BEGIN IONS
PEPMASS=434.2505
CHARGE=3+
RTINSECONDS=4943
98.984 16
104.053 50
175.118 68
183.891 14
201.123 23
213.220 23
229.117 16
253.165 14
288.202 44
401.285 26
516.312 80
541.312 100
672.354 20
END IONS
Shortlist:
  IRGVDMLDIIR, confident, 99%
PTMs: none | Cleavages seen: 6 of 10 | Neutral mass: 1299.730 Da | Stretches of unproven order: I1-D5
Fragment assignments:
immonium M 104.053
y1 175.118
internal LD-CO 201.123
internal LD 229.117
b2-NH3 253.165
y2 288.202
y3 401.285
y4 516.312
b5 541.312
b6 672.354

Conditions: Derived from Microbacterium sp. LEw-1055. The sample was digested using trypsin. The data come from Q Exactive HF.